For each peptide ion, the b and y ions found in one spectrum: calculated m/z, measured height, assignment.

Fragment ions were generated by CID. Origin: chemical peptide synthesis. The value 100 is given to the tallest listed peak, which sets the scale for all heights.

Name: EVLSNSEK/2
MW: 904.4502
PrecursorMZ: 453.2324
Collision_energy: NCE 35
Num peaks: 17
147.113 28 y1
229.118 15 b2
239.119 3 y4^2
276.155 37 y2
282.635 4 y5^2
339.177 73 y6^2
342.202 10 b3
363.187 32 y3
388.711 29 y7^2
429.234 12 b4
477.230 35 y4
543.277 12 b5
564.262 100 y5
630.309 18 b6
677.346 50 y6
759.352 36 b7
776.415 18 y7

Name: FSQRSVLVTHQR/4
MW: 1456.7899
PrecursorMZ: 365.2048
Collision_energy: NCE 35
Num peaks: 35
147.417 1 y3^3
152.092 1 y2^2
175.119 1 y1
181.100 1 y4^3
214.122 1 y5^3
220.622 2 y3^2
235.108 4 b2
251.817 1 y6^3
260.137 1 b4^2
271.146 4 y4^2
284.840 1 y7^3
303.178 3 y2
320.680 3 y5^2
353.188 3 b6^2
365.884 1 y9^3
377.222 12 y6^2
385.880 1 b10^3
408.570 49 y10^3
409.730 2 b7^2
426.756 2 y7^2
437.581 100 y11^3
440.236 3 y3
470.272 2 y8^2
509.788 1 b9^2
519.267 1 b4
541.284 6 y4
548.323 1 y9^2
578.317 1 b10^2
606.299 1 b5
612.352 1 y10^2
640.353 1 y5
705.368 1 b6
753.437 1 y6
818.452 1 b7
917.520 1 b8

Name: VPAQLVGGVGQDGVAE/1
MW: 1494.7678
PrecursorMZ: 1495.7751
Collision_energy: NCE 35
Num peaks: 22
490.214 1 y5
509.308 17 b5
608.377 20 b6
618.273 1 y6
665.398 9 b7
675.294 9 y7
722.420 33 b8
774.363 4 y8
821.488 65 b9
831.384 13 y9
878.509 8 b10
888.406 55 y10
987.474 19 y11
1006.568 22 b11
1100.558 14 y12
1121.595 83 b12
1178.616 22 b13
1228.617 8 y13
1277.685 100 b14
1299.654 11 y14
1348.722 78 b15
1396.707 9 y15